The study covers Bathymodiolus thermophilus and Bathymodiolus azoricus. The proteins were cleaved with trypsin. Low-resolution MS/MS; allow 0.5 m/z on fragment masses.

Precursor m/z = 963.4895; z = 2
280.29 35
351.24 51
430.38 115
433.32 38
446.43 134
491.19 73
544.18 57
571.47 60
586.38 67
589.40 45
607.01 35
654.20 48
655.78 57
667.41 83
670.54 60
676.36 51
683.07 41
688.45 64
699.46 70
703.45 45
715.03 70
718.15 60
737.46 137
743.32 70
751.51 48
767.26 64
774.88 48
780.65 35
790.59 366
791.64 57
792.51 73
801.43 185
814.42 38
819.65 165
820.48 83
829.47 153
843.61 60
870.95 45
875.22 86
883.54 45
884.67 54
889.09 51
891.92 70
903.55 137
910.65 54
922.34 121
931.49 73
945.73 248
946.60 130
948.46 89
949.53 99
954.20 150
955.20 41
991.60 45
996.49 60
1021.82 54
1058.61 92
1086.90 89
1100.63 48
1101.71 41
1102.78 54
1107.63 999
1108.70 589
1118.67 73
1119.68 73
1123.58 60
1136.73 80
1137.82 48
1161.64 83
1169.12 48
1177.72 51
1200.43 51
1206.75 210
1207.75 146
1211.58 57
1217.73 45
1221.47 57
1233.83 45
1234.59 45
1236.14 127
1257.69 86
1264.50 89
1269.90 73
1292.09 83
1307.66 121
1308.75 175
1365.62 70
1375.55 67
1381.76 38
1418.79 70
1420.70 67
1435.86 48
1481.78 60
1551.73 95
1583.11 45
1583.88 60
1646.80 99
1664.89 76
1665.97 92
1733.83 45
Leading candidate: LTEM[+15.9949]QTVFGINMVAIDK
Posterior probability: 99%
Not ruled out: n/a
Elemental formula: C84H140N20O27S2
Calculated monoisotopic mass: 1924.9638 Da
Share of listed intensity explained: 46%
Bond coverage: 11 of 16
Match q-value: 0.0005
Neutral mass: 1924.964 Da
Fragment matches:
* 1107.63 = y10
* 1108.70 = y10 iso1
* 790.59 = y7
* 1206.75 = y11
* 801.43 = b7-H2O
* 819.65 = b7
* 1207.75 = y11 iso1
* 903.55 = y8
* 446.43 = y4
* 1307.66 = y12
* 949.53 = b8-NH3
* 1646.80 = b15-H2O
* 1551.73 = b14
* 1665.97 = b15 iso1
* 948.46 = b8-H2O
* 820.48 = b7 iso1
* 1136.73 = b10
* 1664.89 = b15
* 491.19 = b4
* 1118.67 = b10-H2O
* 1119.68 = b10-NH3
* 1418.79 = y13-NH3
* 791.64 = y7 iso1
* 676.36 = y6
* 1137.82 = b10 iso1
* 1435.86 = y13
* 703.45 = b6-NH3
* 1381.76 = b12